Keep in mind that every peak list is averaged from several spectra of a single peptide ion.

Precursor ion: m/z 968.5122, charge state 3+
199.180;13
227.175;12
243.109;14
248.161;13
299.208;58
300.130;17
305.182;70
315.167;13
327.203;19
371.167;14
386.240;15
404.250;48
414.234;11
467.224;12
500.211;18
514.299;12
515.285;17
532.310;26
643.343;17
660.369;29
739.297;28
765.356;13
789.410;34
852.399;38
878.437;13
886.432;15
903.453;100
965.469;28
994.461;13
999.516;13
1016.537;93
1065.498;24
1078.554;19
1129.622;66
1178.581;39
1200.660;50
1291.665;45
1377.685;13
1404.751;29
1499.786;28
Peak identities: 903.453: y8, 1016.537: y9, 305.182: y3, 1129.622: y10, 299.208: a4, 1200.660: y11, 404.250: y4, 1291.665: b14, 1178.581: b13, 789.410: y7, 1404.751: b15, 660.369: y6, 1499.786: y14, 532.310: y5, 1065.498: b12, 327.203: b4, 500.211: int. NEQQ, 300.130: int. GNQ, 515.285: y5-NH3, 643.343: y6-NH3, 886.432: y8-NH3, 386.240: y4-H2O, 243.109: int. NQ, 371.167: int. GNQA, 199.180: int. LL-CO, 994.461: b11, 248.161: y2, 999.516: y9-NH3, 514.299: y5-H2O, 227.175: int. LL, 414.234: b5
Proposed peptide: GLGVSGEAEGHALLLGNQALLNEQQVGTK
Posterior probability: 99%
PTMs: none; Monoisotopic mass: 2902.5148 Da; Cleavages seen: 17 of 28; Order not fixed by the main ion series: G1-V4, G6-H11, G16-Q18, T28-K29

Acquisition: Taxon: Escherichia coli. The method of fragmentation was HCD.